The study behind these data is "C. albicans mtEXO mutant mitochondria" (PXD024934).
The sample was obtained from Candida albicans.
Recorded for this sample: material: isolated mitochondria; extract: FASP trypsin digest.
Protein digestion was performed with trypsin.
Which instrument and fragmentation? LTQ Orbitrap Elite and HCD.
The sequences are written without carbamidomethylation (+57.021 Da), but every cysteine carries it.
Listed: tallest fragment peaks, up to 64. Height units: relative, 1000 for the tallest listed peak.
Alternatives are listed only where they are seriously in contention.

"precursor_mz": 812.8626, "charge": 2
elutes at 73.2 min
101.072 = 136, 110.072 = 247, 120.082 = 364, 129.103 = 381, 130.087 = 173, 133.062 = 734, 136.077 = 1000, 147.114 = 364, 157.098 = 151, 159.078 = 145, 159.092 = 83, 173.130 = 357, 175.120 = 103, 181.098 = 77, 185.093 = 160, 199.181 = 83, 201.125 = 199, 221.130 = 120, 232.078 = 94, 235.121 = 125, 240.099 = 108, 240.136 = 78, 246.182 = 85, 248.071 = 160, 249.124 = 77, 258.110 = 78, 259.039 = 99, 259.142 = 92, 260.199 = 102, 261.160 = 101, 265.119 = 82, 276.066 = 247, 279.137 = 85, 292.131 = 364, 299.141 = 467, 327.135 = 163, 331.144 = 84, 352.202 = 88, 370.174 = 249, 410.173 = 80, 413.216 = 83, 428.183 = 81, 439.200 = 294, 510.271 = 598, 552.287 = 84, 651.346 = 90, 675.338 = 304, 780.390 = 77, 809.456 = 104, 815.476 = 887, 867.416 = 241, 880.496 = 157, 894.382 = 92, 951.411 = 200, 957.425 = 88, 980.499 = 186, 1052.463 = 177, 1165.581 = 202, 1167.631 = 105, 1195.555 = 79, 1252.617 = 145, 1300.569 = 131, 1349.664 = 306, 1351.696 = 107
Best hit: DCPSGQLSEEEFVK, probability 99%
Modifications: only the fixed ones; Calculated mass: 1623.7087 Da; Cleavages seen: 8 of 13; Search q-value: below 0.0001; Species: Candida albicans; Precursor neutral mass: 1623.711 Da; Order not fixed by the main ion series: D1-C2, G5-Q6, E9-F12
Assignments: Q immonium = 101.072, F immonium = 120.082, y1-18 = 129.103, y1-17 = 130.087, y1 = 147.114, y2 = 246.182, a2 = 248.071, b2 = 276.066, internal PSGQ = 370.174, y12^2 = 675.338, y6 = 780.390, y7 = 867.416, y8 = 980.499, y10 = 1165.581, y11 = 1252.617, y12 = 1349.664